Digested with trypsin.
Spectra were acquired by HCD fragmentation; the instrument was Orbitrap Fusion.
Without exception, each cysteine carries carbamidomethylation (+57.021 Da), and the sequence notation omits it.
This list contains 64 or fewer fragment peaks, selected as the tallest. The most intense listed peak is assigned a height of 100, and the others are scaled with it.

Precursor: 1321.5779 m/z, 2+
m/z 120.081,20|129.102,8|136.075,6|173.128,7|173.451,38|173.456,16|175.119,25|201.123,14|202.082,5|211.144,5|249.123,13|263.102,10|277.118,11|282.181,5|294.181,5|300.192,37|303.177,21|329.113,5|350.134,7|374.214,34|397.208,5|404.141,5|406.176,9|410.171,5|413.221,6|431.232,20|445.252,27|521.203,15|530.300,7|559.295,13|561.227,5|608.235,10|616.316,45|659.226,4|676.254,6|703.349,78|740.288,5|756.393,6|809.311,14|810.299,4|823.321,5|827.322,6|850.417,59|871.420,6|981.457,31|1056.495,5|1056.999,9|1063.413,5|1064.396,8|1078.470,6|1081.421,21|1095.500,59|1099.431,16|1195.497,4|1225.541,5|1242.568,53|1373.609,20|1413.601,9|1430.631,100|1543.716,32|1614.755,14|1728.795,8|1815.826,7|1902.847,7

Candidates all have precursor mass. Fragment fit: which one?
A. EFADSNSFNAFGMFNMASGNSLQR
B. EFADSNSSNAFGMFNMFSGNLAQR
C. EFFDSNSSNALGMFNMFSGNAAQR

C

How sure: very strong, 99%
Peaks accounted for:
1430.631: y13
703.349: y7
850.417: y8
1095.500: y10
1242.568: y11
616.316: y6
374.214: y3
1543.716: y14
981.457: y9
445.252: y4
175.119: y1
1081.421: b10-H2O
303.177: y2
120.081: imm. F
1373.609: y12
1099.431: b10
521.203: b4-H2O
1614.755: y15
809.311: b7-H2O
249.123: a2
559.295: y5
277.118: b2
263.102: int(FD)
608.235: b5-H2O
406.176: b3-H2O
1413.601: y13-NH3
1728.795: y16
1902.847: y18
350.134: int(FDS)
1815.826: y17
827.322: b7
1078.470: y10-NH3
404.141: int(DSNS)
202.082: int(SN)
410.171: int(FFD)
740.288: b6
1225.541: y11-NH3
810.299: b7-NH3
1195.497: b11-NH3